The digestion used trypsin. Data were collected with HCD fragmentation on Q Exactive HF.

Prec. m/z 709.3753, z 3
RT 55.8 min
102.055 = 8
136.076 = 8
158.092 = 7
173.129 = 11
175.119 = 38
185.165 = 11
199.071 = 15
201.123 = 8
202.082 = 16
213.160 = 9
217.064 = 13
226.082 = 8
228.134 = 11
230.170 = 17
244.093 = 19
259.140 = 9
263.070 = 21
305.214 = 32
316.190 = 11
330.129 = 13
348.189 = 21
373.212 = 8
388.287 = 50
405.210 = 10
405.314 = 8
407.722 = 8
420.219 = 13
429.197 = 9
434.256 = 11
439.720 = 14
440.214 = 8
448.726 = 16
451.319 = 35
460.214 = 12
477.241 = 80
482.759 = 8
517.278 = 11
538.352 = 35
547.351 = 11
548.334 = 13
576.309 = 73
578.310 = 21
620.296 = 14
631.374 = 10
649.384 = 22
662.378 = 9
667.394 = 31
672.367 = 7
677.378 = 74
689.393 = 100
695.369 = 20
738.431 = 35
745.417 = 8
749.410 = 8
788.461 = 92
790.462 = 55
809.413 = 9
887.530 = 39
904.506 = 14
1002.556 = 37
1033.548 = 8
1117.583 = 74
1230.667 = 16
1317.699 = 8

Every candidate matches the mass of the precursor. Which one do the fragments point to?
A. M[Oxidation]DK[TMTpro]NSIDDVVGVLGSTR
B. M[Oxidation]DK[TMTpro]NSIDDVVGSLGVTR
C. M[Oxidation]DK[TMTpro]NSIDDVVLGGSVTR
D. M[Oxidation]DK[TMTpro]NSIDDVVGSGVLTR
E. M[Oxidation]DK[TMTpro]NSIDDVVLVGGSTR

E

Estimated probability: 99%
Fragment ions: 158.09: y1-NH3, 173.13: internal-SI-CO, 175.12: y1, 185.17: internal-VL-CO, 199.07: b2-CH4SO, 201.12: internal-SI, 202.08: internal-NS, 213.16: internal-VL, 259.14: y2-NH3, 263.07: b2, 305.21: cleaved tag, 330.13: internal-DDV, 348.19: b3(2+), 405.21: b4(2+), 420.22: y4, 429.20: internal-DDVV, 439.72: b5-H2O(2+), 440.21: b5-NH3(2+), 448.73: b5(2+), 460.21: y5-NH3, 477.24: y5, 547.35: internal-K[TMTpro]N, 548.33: internal-DK[TMTpro], 576.31: y6, 620.30: b8(2+), 631.37: b3-CH4SO, 662.38: internal-DK[TMTpro]N, 672.37: y7-NH3, 689.39: y7, 695.37: b3, 745.42: b4-CH4SO, 749.41: internal-DK[TMTpro]NS, 788.46: y8, 809.41: b4, 887.53: y9, 1002.56: y10, 1117.58: y11, 1230.67: y12, 1317.70: y13